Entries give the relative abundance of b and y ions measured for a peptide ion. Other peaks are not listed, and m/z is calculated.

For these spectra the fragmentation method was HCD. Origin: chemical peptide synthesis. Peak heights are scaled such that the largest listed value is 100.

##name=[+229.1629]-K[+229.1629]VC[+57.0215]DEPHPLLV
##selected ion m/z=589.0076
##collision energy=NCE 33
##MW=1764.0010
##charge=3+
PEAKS
(118.086,1) = y1;
(231.170,10) = y2;
(294.218,2) = b1++;
(343.752,1) = b2++;
(344.254,2) = y3;
(423.767,2) = b3++;
(441.307,20) = y4;
(481.281,40) = b4++;
(545.802,71) = b5++;
(587.428,1) = b1;
(594.328,48) = b6++;
(662.858,100) = b7++;
(675.419,2) = y6;
(767.926,1) = b9++;
(804.461,3) = y7;
(961.554,3) = b4;
(1090.597,3) = b5
END

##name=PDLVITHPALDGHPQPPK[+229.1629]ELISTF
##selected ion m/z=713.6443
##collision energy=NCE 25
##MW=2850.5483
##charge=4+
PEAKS
(166.086,20) = y1;
(213.087,20) = b2;
(326.171,20) = b3;
(531.279,40) = b15+++;
(630.874,40) = y9++;
(660.365,40) = y16+++;
(683.859,20) = b13++;
(692.716,40) = y17+++;
(709.377,60) = y6;
(743.429,40) = y11++;
(796.415,20) = b15++;
(809.779,40) = y20+++;
(833.470,100) = b21+++;
(842.802,40) = y21+++;
(862.481,40) = b22+++;
(880.497,40) = y22+++;
(896.164,40) = b23+++;
(918.839,40) = y23+++;
(1038.570,40) = y17++;
(1260.740,20) = y9
END

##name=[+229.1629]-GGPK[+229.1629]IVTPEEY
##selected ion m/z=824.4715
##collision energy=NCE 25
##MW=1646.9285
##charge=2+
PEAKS
(182.081,2) = y1;
(287.192,4) = b1;
(311.124,2) = y2;
(344.213,3) = b2;
(440.166,1) = y3;
(456.308,16) = b5++;
(505.842,43) = b6++;
(537.219,35) = y4;
(556.366,100) = b7++;
(638.267,10) = y5;
(669.413,36) = b9++;
(733.935,59) = b10++;
(798.524,2) = b4;
(911.608,5) = b5;
(1010.676,9) = b6;
(1111.724,14) = b7
END

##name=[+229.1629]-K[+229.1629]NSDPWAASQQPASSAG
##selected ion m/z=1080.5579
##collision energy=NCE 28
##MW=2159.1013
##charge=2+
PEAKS
(321.140,3) = y4;
(489.230,67) = y6;
(587.428,4) = b1;
(617.289,10) = y7;
(664.872,9) = b8++;
(701.471,2) = b2;
(708.388,5) = b9++;
(745.348,3) = y8;
(772.417,16) = b10++;
(788.503,2) = b3;
(832.380,4) = y9;
(836.446,100) = b11++;
(884.973,3) = b12++;
(903.530,65) = b4;
(920.491,25) = b13++;
(964.007,21) = b14++;
(974.454,2) = y11;
(1007.523,11) = b15++;
(1043.042,16) = b16++;
(1186.662,6) = b6;
(1328.736,9) = b8;
(1415.768,3) = b9;
(1543.827,4) = b10;
(1671.885,8) = b11
END

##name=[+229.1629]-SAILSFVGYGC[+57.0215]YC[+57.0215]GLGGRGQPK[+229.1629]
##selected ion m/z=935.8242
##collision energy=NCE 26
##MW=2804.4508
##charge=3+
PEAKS
(317.202,25) = b1;
(376.276,11) = y1;
(388.239,49) = b2;
(464.780,11) = y7++;
(473.328,100) = y2;
(501.323,92) = b3;
(549.833,14) = y9++;
(614.407,97) = b4;
(658.409,28) = y4;
(701.440,41) = b5;
(711.380,11) = y11++;
(819.906,42) = y13++;
(848.508,36) = b6;
(901.437,25) = y14++;
(928.553,27) = y7;
(929.948,94) = y15++;
(947.576,80) = b7;
(979.482,51) = y16++;
(1004.598,31) = b8;
(1053.017,34) = y17++;
(1096.533,73) = y18++;
(1153.075,66) = y19++;
(1167.072,18) = b20++;
(1245.135,21) = y21++
END

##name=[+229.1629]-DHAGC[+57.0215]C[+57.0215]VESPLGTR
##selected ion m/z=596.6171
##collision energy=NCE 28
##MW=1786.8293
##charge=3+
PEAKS
(175.119,6) = y1;
(241.632,8) = b2++;
(272.166,13) = y5++;
(276.167,1) = y2;
(277.150,8) = b3++;
(305.661,15) = b4++;
(315.682,6) = y6++;
(333.188,11) = y3;
(345.197,4) = b1;
(385.676,40) = b5++;
(446.272,7) = y4;
(465.692,93) = b6++;
(482.256,27) = b2;
(509.753,6) = y9++;
(515.226,51) = b7++;
(543.325,61) = y5;
(553.293,17) = b3;
(579.747,73) = b8++;
(589.768,7) = y10++;
(610.315,17) = b4;
(623.263,30) = b9++;
(630.357,78) = y6;
(653.798,3) = y12++;
(671.789,2) = b10++;
(728.332,3) = b11++;
(759.400,100) = y7;
(770.345,11) = b5;
(858.468,29) = y8;
(930.376,3) = b6;
(1018.499,16) = y9;
(1029.444,2) = b7;
(1158.487,2) = b8;
(1178.529,3) = y10;
(1235.551,3) = y11;
(1245.519,1) = b9
END

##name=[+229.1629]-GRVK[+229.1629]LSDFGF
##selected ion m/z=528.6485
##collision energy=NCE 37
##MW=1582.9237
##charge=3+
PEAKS
(166.086,61) = y1;
(222.150,6) = b2++;
(223.108,35) = y2;
(370.176,6) = y3;
(443.293,3) = b2;
(450.313,3) = b4++;
(542.361,10) = b3;
(550.371,3) = b6++;
(607.885,100) = b7++;
(681.419,16) = b8++;
(709.930,29) = b9++;
(1042.577,6) = y7
END

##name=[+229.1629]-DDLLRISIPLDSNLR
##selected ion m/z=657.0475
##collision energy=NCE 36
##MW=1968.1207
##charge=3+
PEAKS
(175.119,31) = y1;
(288.203,4) = y2;
(345.197,10) = b1;
(402.246,2) = y3;
(407.725,12) = y7++;
(421.750,28) = b5++;
(460.224,37) = b2;
(478.292,3) = b6++;
(489.278,80) = y4;
(521.808,19) = b7++;
(573.308,21) = b3;
(578.350,30) = b8++;
(604.305,11) = y5;
(626.877,6) = b9++;
(642.375,5) = y11++;
(683.419,13) = b10++;
(686.392,13) = b4;
(698.917,3) = y12++;
(717.389,8) = y6;
(740.932,100) = b11++;
(755.459,51) = y13++;
(784.448,15) = b12++;
(812.973,22) = y14++;
(814.442,73) = y7;
(841.470,35) = b13++;
(842.493,8) = b5;
(898.012,10) = b14++;
(927.526,8) = y8;
(1014.558,16) = y9;
(1042.609,2) = b7;
(1127.642,19) = y10;
(1155.693,6) = b8
END

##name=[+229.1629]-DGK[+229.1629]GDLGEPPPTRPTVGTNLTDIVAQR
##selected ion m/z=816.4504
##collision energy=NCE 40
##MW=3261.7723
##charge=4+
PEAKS
(175.119,30) = y1;
(303.178,4) = y2;
(345.197,16) = b1;
(374.215,8) = y3;
(380.242,2) = b3++;
(402.219,1) = b2;
(408.753,2) = b4++;
(466.266,100) = b5++;
(473.283,8) = y4;
(522.808,10) = b6++;
(551.319,26) = b7++;
(586.367,54) = y5;
(593.665,4) = b13+++;
(615.840,89) = b8++;
(659.698,1) = b15+++;
(664.367,22) = b9++;
(678.376,1) = y19+++;
(701.394,9) = y6;
(712.893,2) = b10++;
(745.411,4) = b18+++;
(783.425,12) = b19+++;
(802.442,12) = y7;
(811.943,6) = b12++;
(820.958,1) = y15++;
(821.120,4) = b20+++;
(854.802,2) = b21+++;
(889.994,1) = b13++;
(893.145,24) = b22+++;
(915.526,5) = y8;
(920.008,9) = y17++;
(930.839,1) = b23+++;
(931.525,8) = b5;
(938.520,1) = b14++;
(968.534,16) = y18++;
(973.535,9) = y26+++;
(987.541,2) = b25+++;
(1017.061,75) = y19++;
(1029.569,5) = y9;
(1030.228,4) = b26+++;
(1081.582,1) = y20++;
(1101.630,5) = b7;
(1110.093,5) = y21++;
(1117.613,1) = b18++;
(1130.616,4) = y10;
(1166.635,19) = y22++;
(1174.634,4) = b19++;
(1187.638,14) = y11;
(1230.673,16) = b8;
(1252.659,2) = y24++;
(1286.706,4) = y12;
(1339.214,5) = b22++;
(1387.754,2) = y13;
(1484.807,16) = y14
END

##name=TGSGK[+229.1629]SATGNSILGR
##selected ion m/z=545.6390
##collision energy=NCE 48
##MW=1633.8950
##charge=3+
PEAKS
(159.076,75) = b2;
(175.119,100) = y1;
(232.140,36) = y2;
(246.108,4) = b3;
(345.224,50) = y3;
(458.309,23) = y4;
(460.256,3) = b8++;
(488.265,8) = y10++;
(545.341,36) = y5;
(659.383,16) = y6;
(660.388,16) = b5;
(695.404,4) = y12++;
(716.405,45) = y7;
(747.420,6) = b6;
(767.431,5) = y14++;
(817.453,41) = y8;
(818.457,16) = b7;
(888.490,7) = y9;
(975.522,10) = y10;
(976.526,5) = b9
END

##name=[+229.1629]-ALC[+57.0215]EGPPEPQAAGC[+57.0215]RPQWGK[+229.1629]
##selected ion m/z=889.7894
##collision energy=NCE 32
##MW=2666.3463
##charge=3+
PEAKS
(301.207,44) = b1;
(376.276,11) = y1;
(414.291,30) = b2;
(433.297,15) = y2;
(574.322,18) = b3;
(619.377,9) = y3;
(680.361,9) = y10++;
(703.365,48) = b4;
(760.386,57) = b5;
(792.917,100) = y12++;
(844.488,30) = y5;
(857.439,12) = b6;
(905.965,11) = y14++;
(912.440,18) = b15++;
(954.492,49) = b7;
(983.002,39) = y16++;
(1047.523,14) = y17++;
(1083.534,46) = b8;
(1127.538,21) = y18++;
(1184.080,14) = y19++
END